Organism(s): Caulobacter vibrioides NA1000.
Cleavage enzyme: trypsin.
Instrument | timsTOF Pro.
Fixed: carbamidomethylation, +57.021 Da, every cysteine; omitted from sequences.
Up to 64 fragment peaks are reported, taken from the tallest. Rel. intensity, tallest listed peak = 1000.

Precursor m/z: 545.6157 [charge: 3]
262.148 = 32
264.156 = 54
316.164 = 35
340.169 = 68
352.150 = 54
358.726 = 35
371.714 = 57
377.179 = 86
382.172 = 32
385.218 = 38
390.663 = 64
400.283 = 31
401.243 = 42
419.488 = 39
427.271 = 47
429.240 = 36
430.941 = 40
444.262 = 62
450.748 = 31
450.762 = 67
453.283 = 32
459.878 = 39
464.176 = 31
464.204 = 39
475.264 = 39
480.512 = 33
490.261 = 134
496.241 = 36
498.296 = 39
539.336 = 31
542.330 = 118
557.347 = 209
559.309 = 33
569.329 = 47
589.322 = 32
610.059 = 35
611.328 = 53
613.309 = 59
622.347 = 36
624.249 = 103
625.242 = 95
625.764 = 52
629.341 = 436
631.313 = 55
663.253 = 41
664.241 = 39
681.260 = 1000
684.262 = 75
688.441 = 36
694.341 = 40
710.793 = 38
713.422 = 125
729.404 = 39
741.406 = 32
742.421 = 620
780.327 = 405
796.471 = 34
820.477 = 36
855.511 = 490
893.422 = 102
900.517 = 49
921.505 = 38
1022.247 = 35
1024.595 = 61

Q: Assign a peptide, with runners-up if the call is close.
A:
1) GQKPFAIIVGCSDSR - near certain

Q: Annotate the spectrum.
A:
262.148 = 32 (y2)
264.156 = 54 (unknown)
316.164 = 35 (internal PFA)
340.169 = 68 (unknown)
352.150 = 54 (unknown)
358.726 = 35 (unknown)
371.714 = 57 (b7++)
377.179 = 86 (y3)
382.172 = 32 (unknown)
385.218 = 38 (unknown)
390.663 = 64 (y7++)
400.283 = 31 (unknown)
401.243 = 42 (unknown)
419.488 = 39 (unknown)
427.271 = 47 (unknown)
429.240 = 36 (unknown)
430.941 = 40 (unknown)
444.262 = 62 (internal KPFA)
450.748 = 31 (unknown)
450.762 = 67 (unknown)
453.283 = 32 (unknown)
459.878 = 39 (unknown)
464.176 = 31 (unknown)
464.204 = 39 (y4)
475.264 = 39 (unknown)
480.512 = 33 (unknown)
490.261 = 134 (unknown)
496.241 = 36 (unknown)
498.296 = 39 (unknown)
539.336 = 31 (unknown)
542.330 = 118 (internal PFAII)
557.347 = 209 (unknown)
559.309 = 33 (unknown)
569.329 = 47 (unknown)
589.322 = 32 (unknown)
610.059 = 35 (unknown)
611.328 = 53 (b6-H2O)
613.309 = 59 (unknown)
622.347 = 36 (unknown)
624.249 = 103 (y5)
625.242 = 95 (unknown)
625.764 = 52 (unknown)
629.341 = 436 (b6)
631.313 = 55 (unknown)
663.253 = 41 (y6-H2O)
664.241 = 39 (y6-NH3)
681.260 = 1000 (y6)
684.262 = 75 (unknown)
688.441 = 36 (unknown)
694.341 = 40 (unknown)
710.793 = 38 (unknown)
713.422 = 125 (unknown)
729.404 = 39 (unknown)
741.406 = 32 (unknown)
742.421 = 620 (b7)
780.327 = 405 (y7)
796.471 = 34 (unknown)
820.477 = 36 (unknown)
855.511 = 490 (b8)
893.422 = 102 (y8)
900.517 = 49 (unknown)
921.505 = 38 (unknown)
1022.247 = 35 (unknown)
1024.595 = 61 (unknown)